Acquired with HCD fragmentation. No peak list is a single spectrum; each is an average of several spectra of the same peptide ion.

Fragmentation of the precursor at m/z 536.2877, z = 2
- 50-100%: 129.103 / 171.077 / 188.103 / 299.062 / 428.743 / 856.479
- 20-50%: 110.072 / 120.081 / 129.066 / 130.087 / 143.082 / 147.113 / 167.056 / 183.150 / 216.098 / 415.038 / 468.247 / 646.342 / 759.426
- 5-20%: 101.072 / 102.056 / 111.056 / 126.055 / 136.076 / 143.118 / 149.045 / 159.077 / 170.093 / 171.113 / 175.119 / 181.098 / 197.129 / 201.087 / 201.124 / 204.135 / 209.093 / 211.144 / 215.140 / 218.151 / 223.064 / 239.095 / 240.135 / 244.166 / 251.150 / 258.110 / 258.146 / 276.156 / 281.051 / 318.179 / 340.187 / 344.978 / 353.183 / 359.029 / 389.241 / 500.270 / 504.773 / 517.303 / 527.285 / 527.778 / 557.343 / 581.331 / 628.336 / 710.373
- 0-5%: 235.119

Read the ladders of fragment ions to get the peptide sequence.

Precursor (2+) at m/z 536.2877: neutral mass 1070.561 Da.

y fragments, read from the C-terminus, starting with one water and one proton (19.018):
y1 147.113: +128.095 = K
y2 276.156: +129.043 = E
y3 389.241: +113.085 = L/I
y4 517.303: +128.062 = Q
y5 646.342: +129.039 = E
y6 759.426: +113.084 = L/I
y7 856.479: +97.053 = P
From the end of the y ladder to the whole peptide (MH+): 215.09 = a gap consistent with N + T, or Q + S

So far the sequence reads <gap 215.09>PLEQLEK, with masses in place of the unread parts. L = Leu or Ile.

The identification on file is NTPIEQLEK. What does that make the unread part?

The gap of 215.09 is NT, calculated 215.091.
The peptide's calculated mass is 1070.561 Da.

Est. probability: 99%
Fragment annotation: 147.113 [y1]; 276.156 [y2]; 389.241 [y3]; 517.303 [y4]; 646.342 [y5]; 759.426 [y6]; 856.479 [y7]; 428.743 [y7(2+)]; 216.098 [b2]; 129.103 [y1-H2O]; 130.087 [y1-NH3]; 258.146 [y2-H2O]; 500.270 [y4-NH3]; 628.336 [y5-H2O]; 188.103 [a2]; 527.285 [precursor-H2O(2+)]; 527.778 [precursor-NH3(2+)]; 340.187 [internal-PIE]; 468.247 [internal-PIEQ]; 581.331 [internal-PIEQL]; 710.373 [internal-PIEQLE]; 101.072 [Q immonium]; 102.056 [E immonium]